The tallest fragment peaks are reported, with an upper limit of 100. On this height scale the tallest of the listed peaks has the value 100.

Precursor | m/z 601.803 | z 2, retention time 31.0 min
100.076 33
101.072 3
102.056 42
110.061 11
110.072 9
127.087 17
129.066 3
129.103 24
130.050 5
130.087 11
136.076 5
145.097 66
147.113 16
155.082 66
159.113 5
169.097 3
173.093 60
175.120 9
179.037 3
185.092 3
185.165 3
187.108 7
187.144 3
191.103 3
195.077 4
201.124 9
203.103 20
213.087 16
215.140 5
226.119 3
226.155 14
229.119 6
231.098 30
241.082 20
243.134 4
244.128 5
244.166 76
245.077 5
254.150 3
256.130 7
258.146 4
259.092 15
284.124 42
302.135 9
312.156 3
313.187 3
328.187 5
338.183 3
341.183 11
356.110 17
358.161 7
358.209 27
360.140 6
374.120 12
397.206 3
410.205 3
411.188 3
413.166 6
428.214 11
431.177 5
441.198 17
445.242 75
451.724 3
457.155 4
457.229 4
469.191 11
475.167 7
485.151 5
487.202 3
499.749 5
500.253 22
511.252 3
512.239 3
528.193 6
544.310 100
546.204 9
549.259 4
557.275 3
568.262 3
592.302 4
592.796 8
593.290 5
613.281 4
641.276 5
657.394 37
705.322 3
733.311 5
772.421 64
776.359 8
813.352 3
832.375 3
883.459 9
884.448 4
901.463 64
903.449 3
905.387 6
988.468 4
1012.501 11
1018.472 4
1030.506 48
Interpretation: unknown

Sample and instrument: Proteins were proteolysed with trypsin. Fragmentation was carried out by HCD, with Q Exactive as the instrument.